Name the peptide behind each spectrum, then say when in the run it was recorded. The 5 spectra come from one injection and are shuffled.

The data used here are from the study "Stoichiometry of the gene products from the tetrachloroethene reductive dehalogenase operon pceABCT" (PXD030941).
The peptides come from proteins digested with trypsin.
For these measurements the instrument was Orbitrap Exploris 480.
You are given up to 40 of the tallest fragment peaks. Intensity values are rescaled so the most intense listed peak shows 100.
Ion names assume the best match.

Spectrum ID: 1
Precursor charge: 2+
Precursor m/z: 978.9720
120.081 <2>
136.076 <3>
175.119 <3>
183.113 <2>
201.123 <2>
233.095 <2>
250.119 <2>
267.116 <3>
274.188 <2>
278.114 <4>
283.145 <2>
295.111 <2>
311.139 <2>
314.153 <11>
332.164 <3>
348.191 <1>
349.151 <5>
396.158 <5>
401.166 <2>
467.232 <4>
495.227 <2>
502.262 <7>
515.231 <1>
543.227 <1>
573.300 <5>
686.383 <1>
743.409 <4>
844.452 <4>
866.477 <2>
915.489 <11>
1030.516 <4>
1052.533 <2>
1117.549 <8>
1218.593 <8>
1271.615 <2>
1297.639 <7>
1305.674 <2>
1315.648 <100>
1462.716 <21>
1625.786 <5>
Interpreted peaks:
F immonium 120.081
Y immonium 136.076
y1 175.119
b2-H2O 183.113
b2 201.123
int TM 233.095
int MY-CO 267.116
int YF-CO 283.145
int MY 295.111
int YF 311.139
b3-H2O 314.153
b3 332.164
int TMY 396.158
int PTSD 401.166
a4 467.232
b4 495.227
y4 502.262
int TMYF 543.227
y5 573.300
y6 686.383
y7 743.409
y8 844.452
y9 915.489
y10 1030.516
y11 1117.549
y12 1218.593
y13-H2O 1297.639
y13 1315.648
y14 1462.716
y15 1625.786
Top hit: VTMYFPTSDATGLAPTER
Confidence: 99%
Recorded at 63.3 min

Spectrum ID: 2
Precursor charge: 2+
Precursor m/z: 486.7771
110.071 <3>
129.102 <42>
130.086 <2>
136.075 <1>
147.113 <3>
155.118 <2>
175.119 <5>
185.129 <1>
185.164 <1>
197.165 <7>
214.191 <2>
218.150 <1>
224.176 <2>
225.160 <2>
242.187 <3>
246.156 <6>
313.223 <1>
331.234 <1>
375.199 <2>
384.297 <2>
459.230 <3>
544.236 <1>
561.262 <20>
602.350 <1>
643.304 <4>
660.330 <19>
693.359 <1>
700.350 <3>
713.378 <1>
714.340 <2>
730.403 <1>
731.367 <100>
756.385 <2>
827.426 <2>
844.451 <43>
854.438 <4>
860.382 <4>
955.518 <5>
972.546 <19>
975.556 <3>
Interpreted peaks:
y1 175.119
int IA 185.129
a2 214.191
b2-H2O 224.176
b2-NH3 225.160
b2 242.187
y2 246.156
b3 313.223
y3 375.199
y5-NH3 544.236
y5 561.262
y6-NH3 643.304
y6 660.330
y7-NH3 714.340
y7 731.367
y8-NH3 827.426
y8 844.451
p 972.546
Top hit: KIAVGEEAR
Confidence: 99%
Recorded at 34.4 min

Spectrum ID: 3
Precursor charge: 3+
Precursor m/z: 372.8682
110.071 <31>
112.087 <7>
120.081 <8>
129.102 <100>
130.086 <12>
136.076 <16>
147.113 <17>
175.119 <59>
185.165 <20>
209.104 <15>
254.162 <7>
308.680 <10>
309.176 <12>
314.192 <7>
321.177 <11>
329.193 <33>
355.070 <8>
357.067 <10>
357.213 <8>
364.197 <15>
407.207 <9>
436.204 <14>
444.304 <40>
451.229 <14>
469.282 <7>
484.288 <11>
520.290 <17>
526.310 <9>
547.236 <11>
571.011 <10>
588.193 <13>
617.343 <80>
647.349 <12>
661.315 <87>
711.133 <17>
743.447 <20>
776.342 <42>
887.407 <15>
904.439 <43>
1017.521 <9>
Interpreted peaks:
y1-H2O 129.102
y1-NH3 130.086
y1 147.113
a2 185.165
y3 321.177
int IKD 357.213
y4 436.204
y5-NH3 547.236
y6 661.315
y7 776.342
y8-NH3 887.407
y8 904.439
y9 1017.521
Top hit: VIKDPQDSSK
Confidence: 99%
Recorded at 30.3 min

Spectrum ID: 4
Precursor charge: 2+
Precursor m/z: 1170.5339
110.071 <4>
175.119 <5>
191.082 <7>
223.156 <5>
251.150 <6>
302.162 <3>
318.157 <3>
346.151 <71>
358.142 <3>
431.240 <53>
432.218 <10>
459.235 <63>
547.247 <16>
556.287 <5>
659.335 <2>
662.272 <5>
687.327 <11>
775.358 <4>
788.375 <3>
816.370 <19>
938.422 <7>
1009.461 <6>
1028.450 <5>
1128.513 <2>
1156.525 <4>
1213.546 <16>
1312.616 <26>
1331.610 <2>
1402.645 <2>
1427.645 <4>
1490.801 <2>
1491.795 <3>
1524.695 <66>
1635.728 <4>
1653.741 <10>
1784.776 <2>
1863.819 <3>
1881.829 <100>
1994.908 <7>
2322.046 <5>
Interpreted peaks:
H immonium 110.071
y1 175.119
b2-H2O 191.082
int HL-CO 223.156
int HL 251.150
a3 318.157
b3 346.151
int PME 358.142
a4 431.240
y3 432.218
b4 459.235
y4 547.247
b5 556.287
a6 659.335
y5 662.272
b6 687.327
y6 775.358
a7 788.375
b7 816.370
y7 938.422
y8 1009.461
b9 1028.450
y9 1156.525
y10 1213.546
y11 1312.616
b12 1331.610
b13 1402.645
y12 1427.645
y13 1524.695
y14-H2O 1635.728
y14 1653.741
y15 1784.776
y16-H2O 1863.819
y16 1881.829
y17 1994.908
Top hit: [Gln->pyro-Glu]-QPHLPMEPDVGFAYIDDQER
Confidence: 99%
Recorded at 71.5 min

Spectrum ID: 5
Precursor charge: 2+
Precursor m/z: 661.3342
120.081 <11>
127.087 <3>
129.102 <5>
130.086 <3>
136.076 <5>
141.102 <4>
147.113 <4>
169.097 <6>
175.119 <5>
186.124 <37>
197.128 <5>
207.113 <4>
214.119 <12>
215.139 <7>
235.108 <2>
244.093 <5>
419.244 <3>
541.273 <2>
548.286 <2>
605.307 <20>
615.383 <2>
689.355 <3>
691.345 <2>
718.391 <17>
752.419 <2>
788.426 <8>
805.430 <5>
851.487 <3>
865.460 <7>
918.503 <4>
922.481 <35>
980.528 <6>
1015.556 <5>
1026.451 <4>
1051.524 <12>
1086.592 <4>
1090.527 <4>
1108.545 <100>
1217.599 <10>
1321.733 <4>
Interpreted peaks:
F immonium 120.081
y1 175.119
a2 186.124
b2 214.119
int GEG 244.093
y3 419.244
y4 548.286
y5 605.307
y6 718.391
y7 865.460
y8 922.481
y9 1051.524
y10-H2O 1090.527
y10 1108.545
Top hit: NVGEGFIGEMLR
Confidence: 99%
Recorded at 67.4 min